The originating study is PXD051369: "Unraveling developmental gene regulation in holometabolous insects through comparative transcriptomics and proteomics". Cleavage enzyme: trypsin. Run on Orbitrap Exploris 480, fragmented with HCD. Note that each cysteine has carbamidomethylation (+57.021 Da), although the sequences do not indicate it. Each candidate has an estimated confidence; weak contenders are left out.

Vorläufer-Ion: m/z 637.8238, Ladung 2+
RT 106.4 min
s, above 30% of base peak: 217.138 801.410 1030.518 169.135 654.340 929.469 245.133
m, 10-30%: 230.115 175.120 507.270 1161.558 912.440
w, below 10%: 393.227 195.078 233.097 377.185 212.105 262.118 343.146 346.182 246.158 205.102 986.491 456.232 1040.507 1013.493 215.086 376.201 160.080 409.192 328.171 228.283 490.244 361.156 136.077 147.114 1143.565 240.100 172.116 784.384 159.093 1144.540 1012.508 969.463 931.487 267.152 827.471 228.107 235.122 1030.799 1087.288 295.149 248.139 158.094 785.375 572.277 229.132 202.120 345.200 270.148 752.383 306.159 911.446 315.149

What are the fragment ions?
175.120 (y1), 246.158 (y2), 393.227 (y3), 507.270 (y4), 654.340 (y5), 801.410 (y6), 929.469 (y7), 1030.518 (y8), 1161.558 (y9), 245.133 (b2), 346.182 (b3), 158.094 (y1-17), 229.132 (y2-17), 376.201 (y3-17), 490.244 (y4-17), 784.384 (y6-17), 912.440 (y7-17), 1012.508 (y8-18), 1013.493 (y8-17), 1144.540 (y9-17), 572.277 (y9-18^2), 328.171 (b3-18), 456.232 (b4-18), 217.138 (a2), 202.120 (int TQ-28), 205.102 (int MT-28), 212.105 (int TQ-18), 215.086 (int MT-18), 230.115 (int TQ), 233.097 (int MT), 262.118 (int FN), 267.152 (int FF-28), 295.149 (int FF), 343.146 (int MTQ-18), 361.156 (int MTQ), 377.185 (int TQF), 409.192 (int FFN)

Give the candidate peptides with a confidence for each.
1. IMTQFFNFAR (prob. 0.99)

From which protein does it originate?
Vitellogenin (VG, Q27309), residues 549 to 558; it is shared, with other genes numbering 1.

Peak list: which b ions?
b2 and b3.

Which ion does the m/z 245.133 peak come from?
The peak at m/z 245.133 is the ion b2, which here means the first 2 residues (IM), charge 1+.

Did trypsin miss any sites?
Missed sites: 0.